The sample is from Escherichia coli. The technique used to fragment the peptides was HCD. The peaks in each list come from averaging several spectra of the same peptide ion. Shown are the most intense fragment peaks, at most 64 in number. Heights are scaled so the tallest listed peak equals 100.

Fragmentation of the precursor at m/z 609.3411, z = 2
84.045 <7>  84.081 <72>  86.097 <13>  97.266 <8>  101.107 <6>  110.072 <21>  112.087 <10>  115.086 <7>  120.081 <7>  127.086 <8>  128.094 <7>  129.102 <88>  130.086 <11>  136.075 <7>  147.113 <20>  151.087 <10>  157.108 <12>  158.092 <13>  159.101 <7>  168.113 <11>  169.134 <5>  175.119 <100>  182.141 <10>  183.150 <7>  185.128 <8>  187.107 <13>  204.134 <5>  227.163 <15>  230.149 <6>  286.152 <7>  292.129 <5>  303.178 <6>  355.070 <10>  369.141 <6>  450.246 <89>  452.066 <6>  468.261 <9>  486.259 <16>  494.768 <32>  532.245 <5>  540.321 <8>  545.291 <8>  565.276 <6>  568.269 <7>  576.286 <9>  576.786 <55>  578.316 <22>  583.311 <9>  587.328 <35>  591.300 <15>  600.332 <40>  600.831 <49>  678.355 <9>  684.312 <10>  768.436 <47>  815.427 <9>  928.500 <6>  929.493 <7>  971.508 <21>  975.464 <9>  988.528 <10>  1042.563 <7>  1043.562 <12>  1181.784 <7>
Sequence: KTPGRLDFQR
Match probability: 99%
Molecular formula: C53H88N18O15
Calculated monoisotopic mass: 1216.6677 Da
Share of listed intensity explained: 54%
Bond coverage: 7 of 9
From protein: Molybdopterin molybdenumtransferase (moeA, P12281)
Residues: 341-350
Assigned peaks: 84.045 immonium Q-17, 84.081 immonium K-17, 86.097 immonium L/I, 101.107 a1, 112.087 immonium R-17, 120.081 immonium F, 157.108 y1-18, 158.092 y1-17, 175.119 y1, 230.149 b2, 286.152 y2-17, 303.178 y2, 450.246 y3, 486.259 y8-17^2+, 494.768 y8^2+, 540.321 b5, 545.291 y9^2+, 565.276 y4, 600.332 prec-18^2+, 600.831 prec-17^2+, 678.355 y5, 768.436 b7, 971.508 y8-17, 988.528 y8, 1043.562 b9